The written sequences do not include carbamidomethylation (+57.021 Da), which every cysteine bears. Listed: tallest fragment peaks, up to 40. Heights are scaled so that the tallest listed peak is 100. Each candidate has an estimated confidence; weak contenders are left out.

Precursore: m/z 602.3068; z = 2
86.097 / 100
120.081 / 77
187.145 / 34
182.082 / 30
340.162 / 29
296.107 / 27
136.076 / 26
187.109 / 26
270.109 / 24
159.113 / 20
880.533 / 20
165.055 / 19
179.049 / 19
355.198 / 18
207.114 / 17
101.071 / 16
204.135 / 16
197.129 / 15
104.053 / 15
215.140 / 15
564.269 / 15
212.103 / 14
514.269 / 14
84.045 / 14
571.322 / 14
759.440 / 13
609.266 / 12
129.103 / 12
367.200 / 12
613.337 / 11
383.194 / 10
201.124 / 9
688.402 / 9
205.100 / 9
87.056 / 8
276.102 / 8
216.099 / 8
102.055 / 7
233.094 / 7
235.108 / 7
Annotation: 204.135 is y2 +GK | 367.200 is y3 +Y | 514.269 is y4 +F | 613.337 is y5 +V | 235.108 is b2 +FS | 129.103 is y1-H2O | 187.109 is y2-NH3 | 355.198 is y6-NH3^2 | 207.114 is a2 | 84.045 is imm Q-NH3 | 86.097 is imm L/I | 101.071 is imm Q | 120.081 is imm F | 136.076 is imm Y
Proposed sequence: FSDQLVFYGK
Reliability: 99%
Modifications: none
Molecular formula: C58H82N12O16
Calculated monoisotopic mass: 1202.5972 Da
Error: +1.6 ppm
Backbone bonds with an ion: 5 of 9
Neutral mass: 1202.599 Da

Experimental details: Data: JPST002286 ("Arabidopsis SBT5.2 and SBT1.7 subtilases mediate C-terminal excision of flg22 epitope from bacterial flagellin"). The sample: organism: Arabidopsis thaliana; strain: Columbia; material: submerged culture medium; genotype: wild type; medium: B5 liquid medium with 1% sucrose; extract: Lys-C/trypsin digest. Proteolytic enzyme: trypsin. Acquisition details: instrument Q Exactive, fragmentation HCD.